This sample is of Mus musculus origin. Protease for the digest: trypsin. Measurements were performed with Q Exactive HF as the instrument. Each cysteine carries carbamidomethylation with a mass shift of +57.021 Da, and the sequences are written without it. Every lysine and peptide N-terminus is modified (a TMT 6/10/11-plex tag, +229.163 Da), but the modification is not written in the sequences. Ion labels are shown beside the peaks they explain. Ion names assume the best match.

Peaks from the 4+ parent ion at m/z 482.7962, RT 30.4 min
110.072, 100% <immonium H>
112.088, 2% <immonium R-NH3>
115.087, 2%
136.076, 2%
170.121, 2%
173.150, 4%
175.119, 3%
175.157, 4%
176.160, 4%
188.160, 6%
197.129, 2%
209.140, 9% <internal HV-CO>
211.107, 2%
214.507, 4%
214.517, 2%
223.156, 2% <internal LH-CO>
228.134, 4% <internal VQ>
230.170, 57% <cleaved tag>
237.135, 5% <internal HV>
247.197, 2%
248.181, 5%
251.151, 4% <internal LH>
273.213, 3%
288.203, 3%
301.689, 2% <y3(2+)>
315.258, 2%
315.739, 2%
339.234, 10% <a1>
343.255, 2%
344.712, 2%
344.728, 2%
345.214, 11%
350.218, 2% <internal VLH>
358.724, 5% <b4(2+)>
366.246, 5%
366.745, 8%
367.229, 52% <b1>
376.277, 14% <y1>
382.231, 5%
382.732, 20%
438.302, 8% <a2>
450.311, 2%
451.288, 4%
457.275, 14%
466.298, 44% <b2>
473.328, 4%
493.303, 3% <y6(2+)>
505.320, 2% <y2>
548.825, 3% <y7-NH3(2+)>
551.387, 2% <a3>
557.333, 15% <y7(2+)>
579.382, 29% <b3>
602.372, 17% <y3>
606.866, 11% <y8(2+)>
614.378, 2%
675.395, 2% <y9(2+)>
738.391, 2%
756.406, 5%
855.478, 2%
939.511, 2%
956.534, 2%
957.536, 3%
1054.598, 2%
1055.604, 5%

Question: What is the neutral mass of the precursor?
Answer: 1927.156 Da, where the mass equals 4 times (m/z − 1.00728).

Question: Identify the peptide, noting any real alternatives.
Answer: HVLHVQLNRPEK (prob. 0.99)

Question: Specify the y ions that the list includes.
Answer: y1, y2, y3, y6, y7, y8 and y9.